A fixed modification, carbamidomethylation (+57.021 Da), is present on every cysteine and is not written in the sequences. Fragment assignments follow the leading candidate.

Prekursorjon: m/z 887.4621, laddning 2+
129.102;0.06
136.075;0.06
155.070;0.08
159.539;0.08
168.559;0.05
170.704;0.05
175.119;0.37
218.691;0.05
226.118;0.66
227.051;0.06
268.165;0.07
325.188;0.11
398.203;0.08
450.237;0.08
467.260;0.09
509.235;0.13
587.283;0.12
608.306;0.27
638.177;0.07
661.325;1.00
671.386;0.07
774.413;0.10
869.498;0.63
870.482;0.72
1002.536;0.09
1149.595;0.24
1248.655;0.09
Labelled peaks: y(1) +R at 175.119, y(6) at 661.325, y(7) +L at 774.413, y(9) +DL at 1002.536, y(10) +F at 1149.595, y(11) +V at 1248.655, b(4) at 398.203, y(8)-18 at 869.498, y(8)-17 at 870.482, b(5)-17 at 509.235, b(6)-17 at 608.306, int. PQ at 226.118, int. PQV at 325.188, int. PQVFD at 587.283
Leading candidate: QATPQVFDLLPSSSQR (prob. 90%)
Modified residues: none
Formula: C77H124N22O26
Calculated mass: 1772.9057 Da
Backbone bonds with an ion: 7 of 15
Taxon: Homo sapiens
Specificity: one end was not made by the enzyme
Order taken from the database: Q1-P4, D8-L9, P11-Q15

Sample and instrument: In terms of species, the sample is from Homo sapiens. Sample conditions: material: cerebrospinal fluid. The sample was digested using trypsin. Data were collected on Q Exactive. The software merged each recognised isotope cluster into one peak at charge 1.